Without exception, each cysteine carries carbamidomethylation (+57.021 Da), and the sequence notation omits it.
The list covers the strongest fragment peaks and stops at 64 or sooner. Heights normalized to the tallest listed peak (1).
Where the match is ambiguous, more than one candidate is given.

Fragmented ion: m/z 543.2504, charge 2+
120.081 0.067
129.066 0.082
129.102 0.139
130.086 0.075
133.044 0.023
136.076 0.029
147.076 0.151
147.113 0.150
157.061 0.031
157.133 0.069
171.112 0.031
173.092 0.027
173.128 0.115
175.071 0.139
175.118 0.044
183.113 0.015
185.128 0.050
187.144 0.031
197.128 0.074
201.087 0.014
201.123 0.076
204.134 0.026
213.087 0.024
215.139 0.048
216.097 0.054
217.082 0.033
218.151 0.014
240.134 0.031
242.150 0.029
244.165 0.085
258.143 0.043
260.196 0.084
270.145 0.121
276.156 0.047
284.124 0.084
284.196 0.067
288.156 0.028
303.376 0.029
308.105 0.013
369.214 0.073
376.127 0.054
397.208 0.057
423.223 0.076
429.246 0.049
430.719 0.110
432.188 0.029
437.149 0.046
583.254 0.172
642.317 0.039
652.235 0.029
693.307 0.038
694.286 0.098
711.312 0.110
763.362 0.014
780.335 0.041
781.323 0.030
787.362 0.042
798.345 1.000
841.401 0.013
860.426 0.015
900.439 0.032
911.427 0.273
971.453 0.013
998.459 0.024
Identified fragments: 147.113 = y1; 276.156 = y2; 423.223 = y3; 583.254 = y4; 711.312 = y5; 798.345 = y6; 911.427 = y7; 998.459 = y8; 175.071 = b2; 288.156 = b3; 129.102 = y1-H2O; 130.086 = y1-NH3; 258.143 = y2-H2O; 693.307 = y5-H2O; 694.286 = y5-NH3; 780.335 = y6-H2O; 781.323 = y6-NH3; 157.061 = b2-H2O; 270.145 = b3-H2O; 147.076 = a2; 173.128 = int SI-CO; 183.113 = int SI-H2O; 201.123 = int SI; 216.097 = int SQ; 308.105 = int CF; 376.127 = int SQC; 437.149 = int CFE; 120.081 = immonium F; 133.044 = immonium C(cam)
Potential peptides:
  SSISQCFEK - confident, 99%
Calculated mass: 1084.4859 Da; Error: +0.3 ppm; Matched intensity: 68%; Cleavages seen: 8 of 8; Stretches of unproven order: none

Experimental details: Protein digestion was performed with trypsin. The technique used to fragment the peptides was HCD.